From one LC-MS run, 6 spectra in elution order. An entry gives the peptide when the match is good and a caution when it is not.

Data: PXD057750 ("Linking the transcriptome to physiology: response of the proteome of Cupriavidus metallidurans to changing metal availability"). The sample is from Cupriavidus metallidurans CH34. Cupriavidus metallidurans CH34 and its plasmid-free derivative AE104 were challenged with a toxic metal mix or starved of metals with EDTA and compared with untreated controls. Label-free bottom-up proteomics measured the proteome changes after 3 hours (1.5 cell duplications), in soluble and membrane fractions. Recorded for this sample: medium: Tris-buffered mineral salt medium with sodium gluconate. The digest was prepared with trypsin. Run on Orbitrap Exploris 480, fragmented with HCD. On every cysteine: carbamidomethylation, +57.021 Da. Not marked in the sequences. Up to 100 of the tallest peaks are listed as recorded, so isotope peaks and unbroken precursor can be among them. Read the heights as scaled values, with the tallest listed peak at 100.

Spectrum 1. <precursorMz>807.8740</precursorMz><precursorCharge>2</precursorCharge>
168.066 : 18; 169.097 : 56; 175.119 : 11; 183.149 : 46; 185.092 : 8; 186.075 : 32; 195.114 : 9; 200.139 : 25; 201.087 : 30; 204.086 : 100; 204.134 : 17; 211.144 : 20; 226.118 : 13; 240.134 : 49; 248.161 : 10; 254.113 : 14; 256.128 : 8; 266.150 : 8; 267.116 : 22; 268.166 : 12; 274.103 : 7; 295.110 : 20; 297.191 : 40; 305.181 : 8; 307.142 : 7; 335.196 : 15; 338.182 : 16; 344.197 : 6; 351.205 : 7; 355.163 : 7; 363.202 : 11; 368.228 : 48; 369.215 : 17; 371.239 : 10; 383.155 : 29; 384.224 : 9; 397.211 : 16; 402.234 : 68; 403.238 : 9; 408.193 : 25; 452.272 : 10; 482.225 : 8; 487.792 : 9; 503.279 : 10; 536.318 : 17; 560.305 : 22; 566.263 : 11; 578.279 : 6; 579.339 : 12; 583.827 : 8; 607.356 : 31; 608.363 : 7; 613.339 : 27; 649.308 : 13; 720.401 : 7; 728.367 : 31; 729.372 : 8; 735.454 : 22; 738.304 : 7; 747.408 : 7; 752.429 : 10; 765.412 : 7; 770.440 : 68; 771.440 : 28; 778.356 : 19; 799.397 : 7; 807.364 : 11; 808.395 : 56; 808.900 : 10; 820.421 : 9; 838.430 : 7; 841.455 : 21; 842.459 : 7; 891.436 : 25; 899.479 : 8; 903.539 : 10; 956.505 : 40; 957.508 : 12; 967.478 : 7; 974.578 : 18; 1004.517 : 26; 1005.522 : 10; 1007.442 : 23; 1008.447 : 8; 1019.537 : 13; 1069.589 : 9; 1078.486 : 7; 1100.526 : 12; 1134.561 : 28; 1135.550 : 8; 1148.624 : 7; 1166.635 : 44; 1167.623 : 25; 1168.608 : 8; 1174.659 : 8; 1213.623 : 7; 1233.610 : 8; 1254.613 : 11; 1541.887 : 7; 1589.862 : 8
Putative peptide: DGTSSYYIN[Deamidated]NQPVR
Reliability: 85%
Annotated peaks: 175.12: y1; 371.24: y3; 613.34: y5; 728.37: y6; 841.46: y7; 1004.52: y8; 1254.61: y10; 274.10: b3; 729.37: y6 iso1; 842.46: y7 iso1; 1005.52: y8 iso1

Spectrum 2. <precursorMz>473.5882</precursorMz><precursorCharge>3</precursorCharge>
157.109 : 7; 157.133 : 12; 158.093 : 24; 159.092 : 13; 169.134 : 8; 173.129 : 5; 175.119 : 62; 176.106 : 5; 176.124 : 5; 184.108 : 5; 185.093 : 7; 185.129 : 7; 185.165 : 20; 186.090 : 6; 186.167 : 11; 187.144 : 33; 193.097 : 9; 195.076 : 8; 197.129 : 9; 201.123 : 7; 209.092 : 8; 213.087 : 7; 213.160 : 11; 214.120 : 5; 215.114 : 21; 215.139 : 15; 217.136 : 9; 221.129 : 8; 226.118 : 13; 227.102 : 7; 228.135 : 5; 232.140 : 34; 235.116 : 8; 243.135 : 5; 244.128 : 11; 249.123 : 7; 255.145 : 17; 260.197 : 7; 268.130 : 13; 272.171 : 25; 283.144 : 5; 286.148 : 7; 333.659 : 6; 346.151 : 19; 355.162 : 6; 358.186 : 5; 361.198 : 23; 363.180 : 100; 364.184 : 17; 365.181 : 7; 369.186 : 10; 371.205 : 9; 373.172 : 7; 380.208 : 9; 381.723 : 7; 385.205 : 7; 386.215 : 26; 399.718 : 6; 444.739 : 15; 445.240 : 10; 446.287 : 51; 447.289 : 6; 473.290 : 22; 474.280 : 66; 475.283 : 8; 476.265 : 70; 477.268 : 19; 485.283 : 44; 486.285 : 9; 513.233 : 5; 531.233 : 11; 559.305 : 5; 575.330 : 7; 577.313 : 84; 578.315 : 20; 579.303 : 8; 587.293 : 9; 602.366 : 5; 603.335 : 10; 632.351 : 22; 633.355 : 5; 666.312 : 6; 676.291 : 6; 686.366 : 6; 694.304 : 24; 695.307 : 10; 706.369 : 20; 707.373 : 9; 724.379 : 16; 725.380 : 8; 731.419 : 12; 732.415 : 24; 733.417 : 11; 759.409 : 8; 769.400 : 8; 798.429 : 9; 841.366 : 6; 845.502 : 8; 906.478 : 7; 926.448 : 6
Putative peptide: RFGIET[Dehydrated]TFVNPR
Reliability: 45%
Could also be: RFGIETT[Dehydrated]FVNPR (40%)
The peaks do not settle the modification site.
Annotated peaks (top candidate): 175.12: y1; 272.17: y2; 386.22: y3; 485.28: y4; 632.35: y5; 361.20: b3; 686.37: b6; 157.11: y1-H2O; 158.09: y1-NH3; 255.15: y2-NH3; 369.19: y3-NH3; 798.43: y7-H2O; 399.72: y7-H2O^2; 769.40: b7-H2O; 385.21: b7-H2O^2; 176.12: y1 iso1; 486.29: y4 iso1; 633.36: y5 iso1

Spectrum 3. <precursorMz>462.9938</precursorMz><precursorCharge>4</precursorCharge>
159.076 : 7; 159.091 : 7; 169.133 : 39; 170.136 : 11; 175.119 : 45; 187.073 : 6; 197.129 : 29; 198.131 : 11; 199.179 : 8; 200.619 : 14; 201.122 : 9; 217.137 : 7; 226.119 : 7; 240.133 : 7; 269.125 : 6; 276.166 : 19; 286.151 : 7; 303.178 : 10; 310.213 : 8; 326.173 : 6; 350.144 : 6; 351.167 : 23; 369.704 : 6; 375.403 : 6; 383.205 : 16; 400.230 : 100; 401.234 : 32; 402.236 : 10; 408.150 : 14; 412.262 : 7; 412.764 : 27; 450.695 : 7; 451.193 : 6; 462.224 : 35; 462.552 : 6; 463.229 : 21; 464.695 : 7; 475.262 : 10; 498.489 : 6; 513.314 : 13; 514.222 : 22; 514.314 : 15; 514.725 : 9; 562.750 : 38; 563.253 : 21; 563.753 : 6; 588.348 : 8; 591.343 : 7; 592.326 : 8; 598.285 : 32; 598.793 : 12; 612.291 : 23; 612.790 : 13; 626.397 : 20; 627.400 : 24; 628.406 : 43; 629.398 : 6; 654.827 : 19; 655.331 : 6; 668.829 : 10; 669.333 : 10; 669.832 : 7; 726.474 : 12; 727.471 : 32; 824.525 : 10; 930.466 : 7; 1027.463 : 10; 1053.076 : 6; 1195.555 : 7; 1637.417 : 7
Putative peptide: AGKFDEEIVPVLIPQR and a calcium ion in place of two protons (+37.947 Da), position not fixed by the fragments
Reliability: 90%
Annotated peaks: 175.12: y1; 303.18: y2; 400.23: y3; 200.62: y3^2; 513.31: y4; 626.40: y5; 408.15: b7^2; 464.70: b8^2; 514.22: b9^2; 562.75: b10^2; 612.29: b11^2; 668.83: b12^2; 286.15: y2-NH3; 383.21: y3-NH3; 240.13: b3-NH3; 169.13: int. VP-CO; 197.13: int. VP; 226.12: int. PQ; 310.21: int. IVP; 170.14: int. VP-CO iso1; 198.13: int. VP iso1; 401.23: y3 iso1; 402.24: y3 iso2; 514.73: b9^2 iso1; 563.25: b10^2 iso1; 563.75: b10^2 iso2; 612.79: b11^2 iso1; 669.33: b12^2 iso1; 669.83: b12^2 iso2

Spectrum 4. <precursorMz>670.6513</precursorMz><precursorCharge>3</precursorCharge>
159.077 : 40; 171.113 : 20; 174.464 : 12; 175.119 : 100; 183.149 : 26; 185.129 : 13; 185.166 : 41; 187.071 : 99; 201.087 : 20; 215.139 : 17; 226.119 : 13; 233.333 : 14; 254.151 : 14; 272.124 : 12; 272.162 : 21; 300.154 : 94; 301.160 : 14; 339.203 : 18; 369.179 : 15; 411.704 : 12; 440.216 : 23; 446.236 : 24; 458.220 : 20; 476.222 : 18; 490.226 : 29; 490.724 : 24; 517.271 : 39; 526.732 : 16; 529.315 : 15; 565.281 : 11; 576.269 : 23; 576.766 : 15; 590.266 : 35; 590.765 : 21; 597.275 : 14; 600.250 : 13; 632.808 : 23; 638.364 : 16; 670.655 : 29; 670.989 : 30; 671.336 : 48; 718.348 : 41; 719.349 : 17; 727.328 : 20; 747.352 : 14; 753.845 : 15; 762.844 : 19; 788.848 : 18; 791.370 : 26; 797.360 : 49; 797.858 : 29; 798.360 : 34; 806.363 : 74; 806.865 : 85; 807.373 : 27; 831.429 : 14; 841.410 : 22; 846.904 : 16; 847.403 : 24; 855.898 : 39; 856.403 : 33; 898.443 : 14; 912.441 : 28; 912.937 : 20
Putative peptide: GELVSAIAAEAELSNAAAER plus a calcium ion in place of two protons (+37.947 Da), site not determined
Reliability: 90%
Annotated peaks: 175.12: y1; 446.24: y4; 517.27: y5; 718.35: y7; 831.43: y8; 727.33: y14^2; 762.84: y15^2; 806.36: y16^2; 855.90: y17^2; 912.44: y18^2; 187.07: b2; 300.15: b3; 753.85: y15-H2O^2; 797.36: y16-H2O^2; 846.90: y17-H2O^2; 159.08: a2; 272.16: a3; 670.66: precursor^3; 185.13: int. AI; 201.09: int. AE; 272.12: int. AAE; 301.16: b3 iso1; 670.99: precursor^3 iso1; 719.35: y7 iso1; 797.86: y16-H2O^2 iso1; 798.36: y16-H2O^2 iso2; 806.87: y16^2 iso1; 807.37: y16^2 iso2; 847.40: y17-H2O^2 iso1; 856.40: y17^2 iso1; 912.94: y18^2 iso1

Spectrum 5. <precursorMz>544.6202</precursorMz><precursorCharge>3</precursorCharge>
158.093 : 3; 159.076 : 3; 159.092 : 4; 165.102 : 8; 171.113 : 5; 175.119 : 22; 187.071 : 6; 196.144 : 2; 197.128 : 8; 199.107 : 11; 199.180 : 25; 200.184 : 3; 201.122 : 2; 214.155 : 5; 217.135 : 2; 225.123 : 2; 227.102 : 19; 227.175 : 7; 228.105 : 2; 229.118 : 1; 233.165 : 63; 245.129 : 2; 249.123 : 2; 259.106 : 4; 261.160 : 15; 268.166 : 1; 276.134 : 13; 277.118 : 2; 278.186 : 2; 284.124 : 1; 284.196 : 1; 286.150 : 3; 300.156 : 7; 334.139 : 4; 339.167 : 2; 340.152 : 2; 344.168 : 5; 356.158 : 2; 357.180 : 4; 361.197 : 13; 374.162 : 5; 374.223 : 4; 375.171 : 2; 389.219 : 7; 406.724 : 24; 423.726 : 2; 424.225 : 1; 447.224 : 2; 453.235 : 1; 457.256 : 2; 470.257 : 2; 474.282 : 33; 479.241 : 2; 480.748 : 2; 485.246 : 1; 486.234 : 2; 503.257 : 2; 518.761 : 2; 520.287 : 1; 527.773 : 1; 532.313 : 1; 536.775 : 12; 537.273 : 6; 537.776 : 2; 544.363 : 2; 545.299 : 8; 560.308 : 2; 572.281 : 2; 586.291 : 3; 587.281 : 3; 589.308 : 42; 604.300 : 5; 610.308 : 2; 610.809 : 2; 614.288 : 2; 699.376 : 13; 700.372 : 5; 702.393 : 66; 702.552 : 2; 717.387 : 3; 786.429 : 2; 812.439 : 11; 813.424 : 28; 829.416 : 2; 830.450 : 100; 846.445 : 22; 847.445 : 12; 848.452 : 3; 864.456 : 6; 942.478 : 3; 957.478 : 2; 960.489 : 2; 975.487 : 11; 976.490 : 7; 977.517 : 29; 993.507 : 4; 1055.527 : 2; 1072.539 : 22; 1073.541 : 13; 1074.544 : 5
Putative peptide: not identified

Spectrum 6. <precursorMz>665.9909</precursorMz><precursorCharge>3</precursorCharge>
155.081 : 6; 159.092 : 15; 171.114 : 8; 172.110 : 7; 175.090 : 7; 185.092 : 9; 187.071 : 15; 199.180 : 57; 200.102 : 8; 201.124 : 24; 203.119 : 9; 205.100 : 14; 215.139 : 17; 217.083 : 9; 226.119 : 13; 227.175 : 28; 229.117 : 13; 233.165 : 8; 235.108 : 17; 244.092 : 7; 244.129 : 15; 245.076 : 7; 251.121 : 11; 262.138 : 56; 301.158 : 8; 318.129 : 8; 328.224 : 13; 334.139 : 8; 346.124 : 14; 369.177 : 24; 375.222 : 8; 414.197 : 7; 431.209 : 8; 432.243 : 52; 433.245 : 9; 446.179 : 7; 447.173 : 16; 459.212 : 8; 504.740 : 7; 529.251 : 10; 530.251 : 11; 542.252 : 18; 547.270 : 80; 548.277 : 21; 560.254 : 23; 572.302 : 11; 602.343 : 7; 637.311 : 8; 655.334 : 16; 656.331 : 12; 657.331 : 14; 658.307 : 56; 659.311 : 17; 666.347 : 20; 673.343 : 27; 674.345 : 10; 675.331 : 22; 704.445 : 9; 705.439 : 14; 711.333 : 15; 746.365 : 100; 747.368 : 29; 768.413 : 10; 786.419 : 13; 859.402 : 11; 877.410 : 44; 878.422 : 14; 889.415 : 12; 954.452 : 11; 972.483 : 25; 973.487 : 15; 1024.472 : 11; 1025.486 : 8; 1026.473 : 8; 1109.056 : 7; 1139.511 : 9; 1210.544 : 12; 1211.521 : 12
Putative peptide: LLTTDEIADFMAQN[Deamidated]GIDK
Reliability: 99%
Annotated peaks: 262.14: y2; 375.22: y3; 432.24: y4; 547.27: y5; 675.33: y6; 746.37: y7; 877.41: y8; 1024.47: y9; 1139.51: y10; 1210.54: y11; 227.18: b2; 328.22: b3; 673.34: b6; 786.42: b7; 972.48: b9; 244.13: y2-H2O; 530.25: y5-NH3; 658.31: y6-NH3; 859.40: y8-H2O; 655.33: b6-H2O; 768.41: b7-H2O; 199.18: a2; 171.11: int. GI; 187.07: int. AD; 200.10: int. AQ; 201.12: int. ID-CO; 215.14: int. LT; 217.08: int. TD; 229.12: int. ID; 244.09: int. QN[Deamidated]; 245.08: int. DE; 318.13: int. TTD; 334.14: int. ADF; 346.12: int. TDE; 414.20: int. QN[Deamidated]GI; 431.21: int. LTTD; 447.17: int. TTDE; 433.25: y4 iso1; 548.28: y5 iso1; 656.33: b6-H2O iso1; 659.31: y6-NH3 iso1; 674.35: b6 iso1; 747.37: y7 iso1; 973.49: b9 iso1